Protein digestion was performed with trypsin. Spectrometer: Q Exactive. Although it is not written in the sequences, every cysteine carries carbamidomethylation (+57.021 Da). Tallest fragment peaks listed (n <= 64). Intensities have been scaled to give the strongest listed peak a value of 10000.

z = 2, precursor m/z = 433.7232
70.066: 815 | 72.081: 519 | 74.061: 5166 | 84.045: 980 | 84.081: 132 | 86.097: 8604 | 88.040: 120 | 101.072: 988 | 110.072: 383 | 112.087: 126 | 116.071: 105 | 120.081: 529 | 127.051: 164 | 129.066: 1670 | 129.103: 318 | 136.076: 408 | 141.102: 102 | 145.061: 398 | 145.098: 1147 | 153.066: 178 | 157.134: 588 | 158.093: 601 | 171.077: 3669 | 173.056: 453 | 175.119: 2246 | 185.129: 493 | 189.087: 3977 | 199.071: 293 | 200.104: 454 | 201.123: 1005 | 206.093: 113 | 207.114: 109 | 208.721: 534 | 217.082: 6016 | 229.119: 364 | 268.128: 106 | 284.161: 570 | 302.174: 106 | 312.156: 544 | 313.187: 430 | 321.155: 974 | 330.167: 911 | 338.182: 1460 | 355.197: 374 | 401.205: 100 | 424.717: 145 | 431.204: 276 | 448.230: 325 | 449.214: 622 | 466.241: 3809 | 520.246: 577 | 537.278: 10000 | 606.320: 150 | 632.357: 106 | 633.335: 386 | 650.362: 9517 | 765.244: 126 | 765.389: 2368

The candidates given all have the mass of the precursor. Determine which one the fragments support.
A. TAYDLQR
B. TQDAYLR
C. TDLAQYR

The answer is C, TDLAQYR. Matching the b and y ions to the spectrum gives 2 for A, 2 for B and 9 for C.

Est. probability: 0.99
Assignments:
74.061  a1
84.045  immonium Q-NH3
86.097  immonium L/I
88.040  immonium D
101.072  immonium Q
112.087  immonium R-NH3
136.076  immonium Y
157.134  internal LA-CO
158.093  y1-NH3
175.119  y1
185.129  internal LA
189.087  a2
199.071  b2-H2O
200.104  internal AQ
201.123  internal DL-CO
217.082  b2
229.119  internal DL
302.174  a3
312.156  b3-H2O
313.187  internal LAQ
321.155  y2-NH3
330.167  b3
338.182  y2
401.205  b4
424.717  precursor-H2O 2+
448.230  y3-H2O
449.214  y3-NH3
466.241  y3
537.278  y4
633.335  y5-NH3
650.362  y5
765.389  y6